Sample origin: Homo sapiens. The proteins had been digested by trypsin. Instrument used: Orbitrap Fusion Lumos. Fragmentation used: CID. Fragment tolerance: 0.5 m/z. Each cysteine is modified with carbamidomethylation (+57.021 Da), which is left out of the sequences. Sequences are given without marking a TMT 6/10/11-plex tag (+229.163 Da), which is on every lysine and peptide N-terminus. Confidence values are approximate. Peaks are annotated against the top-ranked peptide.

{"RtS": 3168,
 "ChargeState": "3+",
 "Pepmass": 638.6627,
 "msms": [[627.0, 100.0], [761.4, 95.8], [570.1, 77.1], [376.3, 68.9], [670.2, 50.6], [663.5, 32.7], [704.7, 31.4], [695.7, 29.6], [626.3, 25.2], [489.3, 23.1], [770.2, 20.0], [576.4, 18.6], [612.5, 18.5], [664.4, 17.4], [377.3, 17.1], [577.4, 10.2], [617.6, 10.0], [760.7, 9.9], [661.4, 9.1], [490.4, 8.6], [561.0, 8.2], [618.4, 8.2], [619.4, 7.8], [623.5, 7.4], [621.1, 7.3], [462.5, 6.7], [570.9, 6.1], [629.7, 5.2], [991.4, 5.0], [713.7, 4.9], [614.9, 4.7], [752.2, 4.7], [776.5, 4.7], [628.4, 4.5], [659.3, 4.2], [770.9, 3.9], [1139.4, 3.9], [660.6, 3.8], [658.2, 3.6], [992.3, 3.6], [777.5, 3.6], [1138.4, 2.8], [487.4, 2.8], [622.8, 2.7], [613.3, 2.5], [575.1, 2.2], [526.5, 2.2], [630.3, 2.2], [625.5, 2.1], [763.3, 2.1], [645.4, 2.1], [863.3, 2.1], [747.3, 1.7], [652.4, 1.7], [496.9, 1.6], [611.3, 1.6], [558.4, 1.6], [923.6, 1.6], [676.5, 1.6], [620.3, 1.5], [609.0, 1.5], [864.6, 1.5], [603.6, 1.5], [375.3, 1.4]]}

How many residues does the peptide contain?
The peptide is 12 residues long.

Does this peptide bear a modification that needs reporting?
Yes. Modification list: oxidation on M7.

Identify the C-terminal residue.
Lysine, symbol K.

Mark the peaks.
y1 = 376.3, y2 = 489.3, y3 = 576.4, y4 = 663.5, y5 = 776.5, y6 = 923.6, y6++ = 462.5, y7++ = 526.5, b5 = 863.3, b6 = 991.4, b7 = 1138.4, b7++ = 570.1, b8++ = 626.3, b9++ = 670.2, b11++ = 770.2, y4-H2O = 645.4, b7-H2O++ = 561.0, b10-H2O++ = 704.7, b11-H2O++ = 760.7, y1 isotope = 377.3, y2 isotope = 490.4, y4 isotope = 664.4, b6 isotope = 992.3

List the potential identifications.
#1 CQDETQM(+15.99)ISSLK - near certain, 99%

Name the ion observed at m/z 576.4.
The peak at m/z 576.4 comes from y3, that is, the last 3 residues (SLK), charge 1+.

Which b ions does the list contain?
b5, b6, b7, b8, b9 and b11.